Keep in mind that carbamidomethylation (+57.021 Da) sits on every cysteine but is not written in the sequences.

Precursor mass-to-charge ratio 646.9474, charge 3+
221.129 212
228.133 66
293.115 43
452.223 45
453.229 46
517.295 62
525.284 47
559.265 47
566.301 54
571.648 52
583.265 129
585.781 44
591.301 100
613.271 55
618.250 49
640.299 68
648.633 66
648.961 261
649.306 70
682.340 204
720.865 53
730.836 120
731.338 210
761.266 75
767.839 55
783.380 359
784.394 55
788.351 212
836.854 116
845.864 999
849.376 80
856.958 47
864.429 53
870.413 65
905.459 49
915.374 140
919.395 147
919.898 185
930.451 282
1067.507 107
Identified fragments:
y3+ 452.223
y4+ 583.265
y5+ 682.340
y6+ 783.380
y7+ 930.451
y8+ 1067.507
y10++ 649.306
y11++ 730.836
y12++ 788.351
y13++ 845.864
y14++ 919.395
y14+++ 613.271
y10-H2O++ 640.299
y13-H2O++ 836.854
a2+ 221.129
internal YE 293.115
y11++ isotope 731.338
y14++ isotope 919.898
Match: TFDDYETHFTVMNYR
Confidence in the match: 99%
Other candidates: nothing close
Formula: C87H119N21O28S
Cleavages seen: 11 of 14
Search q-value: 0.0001
Observed mass: 1937.820 Da
Residues the ladder does not order: E6-T7, N13-R15

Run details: The sample derives from Adineta vaga. Experimental condition: material: whole animal soluble protein extract. Protease: trypsin. The experiment used timsTOF Pro as its mass spectrometer.